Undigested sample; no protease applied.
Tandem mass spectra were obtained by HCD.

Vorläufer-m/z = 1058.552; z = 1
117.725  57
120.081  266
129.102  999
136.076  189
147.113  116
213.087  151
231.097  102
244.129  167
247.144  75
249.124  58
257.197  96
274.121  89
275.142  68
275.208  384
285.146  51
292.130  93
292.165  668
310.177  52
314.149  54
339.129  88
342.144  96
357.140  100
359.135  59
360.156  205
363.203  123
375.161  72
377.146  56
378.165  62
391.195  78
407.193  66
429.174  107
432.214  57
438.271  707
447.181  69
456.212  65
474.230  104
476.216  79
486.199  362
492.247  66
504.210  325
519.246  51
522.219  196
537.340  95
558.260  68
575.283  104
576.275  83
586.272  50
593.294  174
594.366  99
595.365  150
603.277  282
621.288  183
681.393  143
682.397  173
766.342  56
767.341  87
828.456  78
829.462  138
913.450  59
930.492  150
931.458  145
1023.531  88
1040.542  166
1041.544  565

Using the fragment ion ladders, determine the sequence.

Charge 1+ and m/z 1058.552 put the neutral mass of the precursor at 1057.545 Da.

y series from the C-terminal end, starting value H2O + H+ (19.018):
y1 147.113: +128.095 = K
y2 275.208: +128.095 = K
y3 438.271: +163.063 = Y
y4 537.340: +99.069 = V
y5 594.366: +57.026 = G
y6 681.393: +87.027 = S
y7 828.456: +147.063 = F
Between the last y ion and the whole peptide (MH+): 230.10 = tentatively E + T, or M + V, order unknown

Series: b; read from: N-terminus; start: a proton (1.007):
b2 231.097: +230.090 = tentatively E + T, or M + V, order unknown
b3 378.165: +147.068 = F
b5 522.219: +144.054 = tentatively G + S, order unknown
b6 621.288: +99.069 = V
What remains between the final b ion and the whole peptide (MH+, less water)? 419.25 = residues not identified by this step

What the steps support is [gap 230.090]FSGVYKK; they leave the rest open.

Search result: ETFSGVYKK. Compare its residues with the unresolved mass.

The gap of 230.090 is ET, calculated 230.090.
Peptide mass: 1057.544 Da (calculated).

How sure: 99%
Assigned peaks:
imm(F)	120.081
y1-H2O	129.102
imm(Y)	136.076
y1	147.113
b2	231.097
SGV internal	244.129
TF internal	249.124
y2-H2O	257.197
FSG-H2O internal	274.121
y2	275.208
FSG internal	292.130
YK internal	292.165
b3	378.165
FSGV internal	391.195
SGVY internal	407.193
y3	438.271
b5-H2O	504.210
b5	522.219
y4	537.340
a6	593.294
y5	594.366
b6-H2O	603.277
b6	621.288
y6	681.393
b7-H2O	766.342
y7	828.456
prec-H2O	1040.542